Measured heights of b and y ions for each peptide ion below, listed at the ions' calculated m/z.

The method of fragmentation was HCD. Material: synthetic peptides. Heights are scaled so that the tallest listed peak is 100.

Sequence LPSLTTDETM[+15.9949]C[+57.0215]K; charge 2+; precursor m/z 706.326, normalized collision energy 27
• (649.784,100%) = y_11(2+)
• (1001.391,39%) = y_8
• (1201.508,33%) = y_10
• (900.344,24%) = y_7
• (298.176,18%) = b_3
• (211.144,13%) = b_2
• (1114.475,12%) = y_9
• (799.296,10%) = y_6
• (684.269,8%) = y_5
• (307.143,7%) = y_2
• (411.260,7%) = b_4
• (555.227,7%) = y_4
• (1298.560,6%) = y_11
• (454.179,4%) = y_3
• (512.308,4%) = b_5
• (728.383,4%) = b_7
• (147.113,2%) = y_1
• (501.199,2%) = y_8(2+)
• (857.425,2%) = b_8
• (601.257,1%) = y_10(2+)

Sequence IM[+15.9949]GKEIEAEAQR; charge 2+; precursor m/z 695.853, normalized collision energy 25
• (639.311,100%) = y_11(2+)
• (1130.580,99%) = y_10
• (945.464,98%) = y_8
• (261.127,60%) = b_2
• (703.337,60%) = y_6
• (565.794,57%) = y_10(2+)
• (816.421,55%) = y_7
• (574.294,41%) = y_5
• (688.370,35%) = b_6
• (575.286,33%) = b_5
• (817.412,29%) = b_7
• (374.215,25%) = y_3
• (446.243,19%) = b_4
• (503.257,16%) = y_4
• (537.283,12%) = y_9(2+)
• (175.119,11%) = y_1
• (1017.492,11%) = b_9
• (318.148,10%) = b_3
• (1073.559,9%) = y_9
• (1216.588,6%) = b_11
• (303.178,3%) = y_2
• (888.450,3%) = b_8

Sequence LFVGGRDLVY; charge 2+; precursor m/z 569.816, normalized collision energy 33
• (878.473,100%) = y_8
• (779.405,67%) = y_7
• (261.160,37%) = b_2
• (858.483,22%) = b_8
• (182.081,19%) = y_1
• (1025.542,15%) = y_9
• (957.552,13%) = b_9
• (745.399,12%) = b_7
• (722.383,6%) = y_6
• (281.150,3%) = y_2
• (373.203,2%) = b_7(2+)
• (360.228,1%) = b_3

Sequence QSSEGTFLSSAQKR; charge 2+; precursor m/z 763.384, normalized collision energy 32
• (676.374,100%) = y_6
• (789.458,70%) = y_7
• (936.526,67%) = y_8
• (1094.595,62%) = y_10
• (1310.670,32%) = y_12
• (1037.574,28%) = y_9
• (589.342,26%) = y_5
• (175.119,24%) = y_1
• (216.098,21%) = b_2
• (1223.638,19%) = y_11
• (547.801,15%) = y_10(2+)
• (655.839,15%) = y_12(2+)
• (699.355,13%) = y_13(2+)
• (431.272,9%) = y_3
• (502.310,9%) = y_4
• (303.214,8%) = y_2
• (468.767,8%) = y_8(2+)
• (519.291,7%) = y_9(2+)
• (1397.702,7%) = y_13
• (303.130,6%) = b_3
• (612.323,6%) = y_11(2+)
• (432.173,2%) = b_4

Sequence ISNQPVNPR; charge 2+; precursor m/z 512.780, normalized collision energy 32
• (582.336,100%) = y_5
• (824.437,37%) = y_7
• (710.394,15%) = y_6
• (201.123,13%) = b_2
• (272.172,11%) = y_2
• (175.119,7%) = y_1
• (315.166,7%) = b_3
• (386.215,6%) = y_3
• (485.283,5%) = y_4
• (291.672,2%) = y_5(2+)
• (443.225,2%) = b_4
• (412.722,1%) = y_7(2+)

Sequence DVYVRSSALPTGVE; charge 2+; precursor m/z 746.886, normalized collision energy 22
• (502.251,100%) = y_5
• (991.521,64%) = b_9
• (673.359,22%) = b_13(2+)
• (615.335,18%) = y_6
• (623.825,18%) = b_12(2+)
• (1246.643,9%) = b_12
• (148.060,8%) = y_1
• (878.437,8%) = b_8
• (247.129,6%) = y_2
• (304.150,5%) = y_3
• (378.166,4%) = b_3
• (1189.621,4%) = b_11
• (215.103,3%) = b_2
• (544.790,3%) = b_10(2+)
• (633.336,3%) = b_5
• (639.838,3%) = y_12(2+)
• (496.264,2%) = b_9(2+)
• (595.314,2%) = b_11(2+)
• (807.400,2%) = b_7
• (1016.537,2%) = y_10
• (1115.605,2%) = y_11
• (1345.711,2%) = b_13
• (405.198,1%) = y_4
• (477.234,1%) = b_4
• (1278.669,1%) = y_12

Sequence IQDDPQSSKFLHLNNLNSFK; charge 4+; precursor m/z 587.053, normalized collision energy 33
• (625.336,100%) = y_16(3+)
• (824.944,51%) = y_14(2+)
• (836.426,46%) = y_7
• (949.510,42%) = y_8
• (937.500,39%) = y_16(2+)
• (242.150,28%) = b_2
• (147.113,24%) = y_1
• (1086.569,22%) = y_9
• (543.788,18%) = y_9(2+)
• (781.428,18%) = y_13(2+)
• (381.213,16%) = y_3
• (495.256,15%) = y_4
• (888.973,14%) = y_15(2+)
• (294.181,13%) = y_2
• (722.383,13%) = y_6
• (608.340,10%) = y_5
• (733.699,10%) = b_19(3+)
• (737.912,9%) = y_12(2+)
• (472.204,8%) = b_4
• (673.864,8%) = y_11(2+)
• (663.678,7%) = y_17(3+)
• (1199.653,7%) = y_10
• (702.020,6%) = y_18(3+)
• (1346.722,6%) = y_11
• (995.013,5%) = y_17(2+)
• (600.330,3%) = y_10(2+)
• (744.706,3%) = y_19(3+)
• (592.985,2%) = y_15(3+)
• (475.259,1%) = y_8(2+)

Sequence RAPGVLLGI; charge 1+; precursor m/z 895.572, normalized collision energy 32
• (668.434,100%) = y_7
• (228.146,85%) = b_2
• (739.471,49%) = y_8
• (764.478,42%) = b_8
• (594.372,24%) = b_6
• (481.288,19%) = b_5
• (707.456,19%) = b_7
• (382.220,16%) = b_4

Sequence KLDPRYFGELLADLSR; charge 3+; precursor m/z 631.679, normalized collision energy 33
• (768.912,100%) = y_13(2+)
• (561.299,22%) = y_5
• (375.235,18%) = y_3
• (357.213,15%) = b_3
• (674.383,12%) = y_6
• (490.262,9%) = y_4
• (610.327,7%) = b_10(2+)
• (553.785,6%) = b_9(2+)
• (175.119,5%) = y_1
• (759.901,4%) = b_13(2+)
• (787.467,4%) = y_7
• (882.968,4%) = y_15(2+)
• (242.186,3%) = b_2
• (666.869,3%) = b_11(2+)
• (826.426,3%) = y_14(2+)
• (262.151,2%) = y_2
• (1106.563,2%) = b_9
• (337.695,1%) = y_6(2+)
• (973.531,1%) = y_9

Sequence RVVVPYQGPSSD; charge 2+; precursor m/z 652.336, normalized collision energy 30
• (454.314,100%) = b_4
• (842.488,51%) = b_7
• (850.358,38%) = y_8
• (899.510,35%) = b_8
• (462.183,32%) = y_5
• (405.162,22%) = y_4
• (714.430,18%) = b_6
• (221.077,11%) = y_2
• (450.259,11%) = b_8(2+)
• (590.242,8%) = y_6
• (355.245,7%) = b_3
• (1083.595,7%) = b_10
• (256.177,3%) = b_2
• (421.748,3%) = b_7(2+)
• (134.045,2%) = y_1
• (308.109,2%) = y_3
• (498.785,2%) = b_9(2+)
• (551.366,2%) = b_5
• (542.301,1%) = b_10(2+)
• (753.305,1%) = y_7

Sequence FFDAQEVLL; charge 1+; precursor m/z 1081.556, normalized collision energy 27
• (738.309,100%) = b_6
• (837.378,66%) = b_7
• (410.171,57%) = b_3
• (609.267,37%) = b_5
• (481.208,29%) = b_4
• (950.462,17%) = b_8
• (295.144,13%) = b_2
• (245.186,4%) = y_2
• (601.356,4%) = y_5

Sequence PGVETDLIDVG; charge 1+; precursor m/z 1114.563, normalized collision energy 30
• (599.267,100%) = b_6
• (383.193,86%) = b_4
• (940.462,81%) = b_9
• (712.351,69%) = b_7
• (825.435,42%) = b_8
• (254.150,36%) = b_3
• (484.240,30%) = b_5
• (155.081,16%) = b_2
• (1039.531,14%) = b_10